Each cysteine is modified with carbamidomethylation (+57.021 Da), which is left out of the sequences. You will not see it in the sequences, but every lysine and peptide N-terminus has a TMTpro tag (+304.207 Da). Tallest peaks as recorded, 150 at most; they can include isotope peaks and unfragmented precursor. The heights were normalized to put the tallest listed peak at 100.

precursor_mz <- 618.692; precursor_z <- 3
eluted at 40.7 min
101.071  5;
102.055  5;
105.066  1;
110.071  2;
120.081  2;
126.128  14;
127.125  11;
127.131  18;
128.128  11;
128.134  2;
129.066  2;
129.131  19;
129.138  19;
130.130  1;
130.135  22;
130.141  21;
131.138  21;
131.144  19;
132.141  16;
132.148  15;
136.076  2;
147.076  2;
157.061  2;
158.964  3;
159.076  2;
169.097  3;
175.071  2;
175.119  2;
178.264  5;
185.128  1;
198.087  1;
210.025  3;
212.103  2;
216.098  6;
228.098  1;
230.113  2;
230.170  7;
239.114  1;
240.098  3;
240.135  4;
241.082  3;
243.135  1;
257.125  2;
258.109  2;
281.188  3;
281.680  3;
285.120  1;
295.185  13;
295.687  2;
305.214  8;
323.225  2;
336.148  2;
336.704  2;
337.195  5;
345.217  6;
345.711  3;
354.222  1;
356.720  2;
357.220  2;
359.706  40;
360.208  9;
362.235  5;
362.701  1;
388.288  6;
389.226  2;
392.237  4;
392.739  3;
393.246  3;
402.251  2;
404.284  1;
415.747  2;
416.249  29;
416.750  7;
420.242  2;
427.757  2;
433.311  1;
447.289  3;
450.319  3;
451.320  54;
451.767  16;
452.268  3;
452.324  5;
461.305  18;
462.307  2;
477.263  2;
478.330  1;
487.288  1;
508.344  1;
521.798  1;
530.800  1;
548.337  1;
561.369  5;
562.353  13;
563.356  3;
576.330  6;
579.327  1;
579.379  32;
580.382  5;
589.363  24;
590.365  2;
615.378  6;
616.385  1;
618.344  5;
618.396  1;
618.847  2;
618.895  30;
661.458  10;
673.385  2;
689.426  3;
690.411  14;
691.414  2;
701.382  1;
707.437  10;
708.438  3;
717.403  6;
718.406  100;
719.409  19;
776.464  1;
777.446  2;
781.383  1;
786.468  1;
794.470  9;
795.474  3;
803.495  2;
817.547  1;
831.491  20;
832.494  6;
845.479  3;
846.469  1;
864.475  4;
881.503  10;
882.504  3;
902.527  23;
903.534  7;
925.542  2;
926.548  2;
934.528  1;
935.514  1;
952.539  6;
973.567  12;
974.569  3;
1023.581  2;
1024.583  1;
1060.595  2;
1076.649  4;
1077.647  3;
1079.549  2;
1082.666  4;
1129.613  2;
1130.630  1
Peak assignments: y1 (451.320); y2 (579.379); y3 (707.437); y3 2+ (354.222); y4 (794.470); y5 (881.503); y6 (952.539); y7 (1023.581); b1 (362.235); b2 (461.305); b3 (589.363); b4 (718.406); b5 (831.491); b6 (902.527); b7 (973.567); b8 (1060.595); y2-NH3 (562.353); y2-NH3 2+ (281.680); y3-H2O (689.426); y3-NH3 (690.411); y3-NH3 2+ (345.711); y4-H2O (776.464); y4-NH3 (777.446); y4-NH3 2+ (389.226); y5-NH3 (864.475); y6-H2O (934.528); y6-NH3 (935.514); b4-NH3 (701.382); b9-H2O (1129.613); a2 (433.311); a3 (561.369); a5 (803.495); int(SS-CO) (147.076); int(SS-H2O) (157.061); int(AS) (159.076); int(SS) (175.071); int(LA) (185.128); int(SQ-H2O) (198.087); int(AAS-H2O) (212.103); int(SQ) (216.098); int(AAS) (230.113); int(QE-H2O) (240.098); int(EL) (243.135); int(QQ) (257.125); int(QE) (258.109); imm Q (101.071); imm E (102.055); intact tag (305.214); reporter (126.128); reporter (127.125); reporter (127.131); reporter (128.128); reporter (128.134); reporter (129.131); reporter (129.138); reporter (130.130); reporter (130.135); reporter (130.141); reporter (131.138); reporter (131.144); reporter (132.141); reporter (132.148); y1 isotope (452.324); b2 isotope (462.307); y2-NH3 isotope (563.356); y2 isotope (580.382); b3 isotope (590.365); y3-NH3 isotope (691.414); y3 isotope (708.438); b4 isotope (719.409); y4 isotope (795.474); b5 isotope (832.494); y5 isotope (882.504); b6 isotope (903.534); b7 isotope (974.569); y7 isotope (1024.583)
Potential peptides:
1) GVQELAASSQQK	0.99
PTMs: only the fixed ones | Elemental formula: C67[13C]14H138N18[15N]4O26 | Share of listed intensity explained: 69% | Backbone bonds with an ion: 11 of 11 | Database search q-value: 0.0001 | Protein: Calcium-binding and coiled-coil domain-containing protein 1 (Calcoco1, Q8CGU1) | Species: Mus musculus

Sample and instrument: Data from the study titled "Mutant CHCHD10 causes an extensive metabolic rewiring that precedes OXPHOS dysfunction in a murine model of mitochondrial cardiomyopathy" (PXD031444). The sample was prepared from Mus musculus. Recorded for this sample: material: heart. Cleaved with trypsin. The instrument in this experiment was Orbitrap Fusion Lumos; ions were fragmented by HCD.